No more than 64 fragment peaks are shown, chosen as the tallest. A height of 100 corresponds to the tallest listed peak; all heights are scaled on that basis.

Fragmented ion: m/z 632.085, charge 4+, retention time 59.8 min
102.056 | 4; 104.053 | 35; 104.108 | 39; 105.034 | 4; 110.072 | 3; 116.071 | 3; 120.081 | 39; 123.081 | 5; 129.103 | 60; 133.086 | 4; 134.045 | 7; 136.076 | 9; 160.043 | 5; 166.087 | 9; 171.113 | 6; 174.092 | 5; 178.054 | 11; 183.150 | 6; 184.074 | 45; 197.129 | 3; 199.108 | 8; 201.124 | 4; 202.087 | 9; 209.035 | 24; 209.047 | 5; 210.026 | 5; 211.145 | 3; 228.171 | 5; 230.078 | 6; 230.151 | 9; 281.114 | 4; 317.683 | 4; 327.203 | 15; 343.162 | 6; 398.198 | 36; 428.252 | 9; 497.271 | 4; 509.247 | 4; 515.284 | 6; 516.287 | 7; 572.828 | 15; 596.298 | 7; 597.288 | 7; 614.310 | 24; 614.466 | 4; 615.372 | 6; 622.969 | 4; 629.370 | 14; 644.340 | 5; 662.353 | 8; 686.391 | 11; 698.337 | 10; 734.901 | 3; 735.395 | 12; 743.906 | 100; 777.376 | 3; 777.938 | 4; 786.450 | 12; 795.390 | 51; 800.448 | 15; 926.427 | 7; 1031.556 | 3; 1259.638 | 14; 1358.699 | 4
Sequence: KVSGFQLRDLLNDLMPTKTSFD
Match probability: 0.99
Alternatives: none in contention
Mods: none | Matched intensity: 56% | Cleavages seen: 12 of 21 | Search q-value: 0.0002
Fragment matches:
104.053: imm. M
120.081: imm. F
134.045: y1+
171.113: int(PT-CO)
199.108: int(PT)
211.145: b2-NH3+
228.171: b2+
230.078: int(ND)
230.151: int(TK)
281.114: y2+
327.203: int(PTK)
343.162: int(LND)
398.198: y7++
428.252: int(PTKT)
515.284: int(PTKTS)
516.287: b9++
572.828: b10++
597.288: y5+
629.370: b11++
662.353: int(PTKTSF)
686.391: b12++
698.337: y6+
734.901: b13-H2O++
735.395: b13-NH3++
743.906: b13++
777.376: y7-H2O+
795.390: y7+
800.448: b14++
926.427: y8+
1031.556: b9+

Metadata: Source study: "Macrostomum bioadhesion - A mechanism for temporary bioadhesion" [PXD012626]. organism=Macrostomum lignano. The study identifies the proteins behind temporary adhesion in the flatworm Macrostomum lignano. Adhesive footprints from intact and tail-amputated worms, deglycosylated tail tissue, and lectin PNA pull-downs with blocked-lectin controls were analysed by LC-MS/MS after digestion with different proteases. Conditions of this sample: strain: DV1; material: tail tissue; extract: deglycosylated. Protein cleavage by Lys-N. Recorded with HCD fragmentation (instrument: Q Exactive).